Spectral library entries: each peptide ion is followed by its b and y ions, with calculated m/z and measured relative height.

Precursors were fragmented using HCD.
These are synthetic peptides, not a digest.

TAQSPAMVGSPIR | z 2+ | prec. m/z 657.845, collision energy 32
'173.0921' '13.0' b2+
'175.1190' '7.0' y1+
'301.1506' '11.0' b3+
'385.2558' '6.0' y3+
'388.1827' '11.0' b4+
'464.2577' '12.0' y9++
'472.2878' '4.0' y4+
'507.7737' '3.0' y10++
'529.3093' '27.0' y5+
'571.8030' '2.0' y11++
'628.3777' '21.0' y6+
'759.4182' '15.0' y7+
'786.3815' '1.0' b8+
'830.4553' '10.0' y8+
'927.5081' '100.0' y9+
'1014.5401' '48.0' y10+
'1142.5986' '9.0' y11+

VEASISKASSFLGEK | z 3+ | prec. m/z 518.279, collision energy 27
'147.1128' '3.0' y1+
'229.1183' '25.0' b2+
'300.1554' '2.0' b3+
'333.1768' '4.0' y3+
'446.2609' '2.0' y4+
'483.7664' '2.0' y9++
'527.2824' '7.0' y10++
'583.8244' '6.0' y11++
'593.3293' '2.0' y5+
'627.3405' '20.0' y12++
'662.8590' '100.0' y13++
'680.3614' '3.0' y6+
'727.3803' '44.0' y14++
'767.3934' '6.0' y7+
'838.4305' '11.0' y8+
'966.5255' '3.0' y9+
'1053.5575' '6.0' y10+

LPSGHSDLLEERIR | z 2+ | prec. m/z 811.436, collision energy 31
'175.1190' '41.0' y1+
'211.1441' '12.0' b2+
'288.2030' '9.0' y2+
'444.3041' '24.0' y3+
'464.7823' '8.0' y7++
'492.2565' '20.0' b5+
'573.3467' '34.0' y4+
'579.2885' '6.0' b6+
'634.3413' '20.0' y10++
'662.8521' '23.0' y11++
'667.8386' '9.0' b12++
'694.3155' '86.0' b7+
'702.3893' '7.0' y5+
'706.3680' '55.0' y12++
'724.3806' '6.0' b13++
'754.8944' '100.0' y13++
'807.3995' '11.0' b8+
'815.4734' '6.0' y6+
'928.5574' '95.0' y7+
'1043.5844' '9.0' y8+
'1049.5262' '19.0' b10+
'1130.6165' '12.0' y9+
'1178.5688' '11.0' b11+
'1334.6699' '10.0' b12+
'1411.7288' '8.0' y12+
'1447.7540' '13.0' b13+

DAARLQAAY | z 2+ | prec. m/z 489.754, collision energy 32
'182.0812' '99.0' y1+
'187.0713' '15.0' b2+
'253.1183' '26.0' y2+
'258.1085' '3.0' b3+
'324.1554' '2.0' y3+
'328.1797' '16.0' b6++
'363.6983' '11.0' b7++
'414.2096' '11.0' b4+
'527.2936' '9.0' b5+
'655.3522' '51.0' b6+
'721.3992' '4.0' y6+
'726.3893' '100.0' b7+
'792.4363' '15.0' y7+
'797.4265' '77.0' b8+

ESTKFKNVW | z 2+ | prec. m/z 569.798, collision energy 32
'205.0972' '100.0' y1+
'217.0819' '12.0' b2+
'304.1656' '26.0' y2+
'411.2371' '7.0' y6++
'418.2191' '7.0' b7++
'446.2245' '8.0' b4+
'467.7533' '14.0' b8++
'505.2769' '14.0' y8++
'546.3035' '14.0' y4+
'593.2930' '15.0' b5+
'693.3719' '27.0' y5+
'721.3879' '15.0' b6+
'821.4669' '17.0' y6+
'835.4308' '17.0' b7+
'922.5145' '10.0' y7+
'934.4993' '20.0' b8+

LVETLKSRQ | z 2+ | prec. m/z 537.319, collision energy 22
'147.0764' '30.0' y1+
'213.1598' '40.0' b2+
'303.1775' '4.0' y2+
'342.2024' '17.0' b3+
'366.7218' '16.0' y6++
'390.2096' '37.0' y3+
'431.2431' '100.0' y7++
'443.2500' '14.0' b4+
'464.2847' '39.0' b8++
'480.7773' '38.0' y8++
'518.3045' '54.0' y4+
'556.3341' '13.0' b5+
'631.3886' '24.0' y5+
'732.4363' '38.0' y6+
'861.4789' '71.0' y7+
'927.5622' '10.0' b8+

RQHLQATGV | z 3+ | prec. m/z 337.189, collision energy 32
'118.0863' '28.0' y1+
'175.1077' '10.0' y2+
'211.6166' '15.0' b3++
'268.1586' '16.0' b4++
'285.1670' '9.0' b2+
'332.1879' '88.0' b5++
'367.7065' '12.0' b6++
'422.2259' '100.0' b3+
'446.7410' '2.0' b8++
'535.3099' '65.0' b4+
'663.3685' '12.0' b5+
'734.4056' '3.0' b6+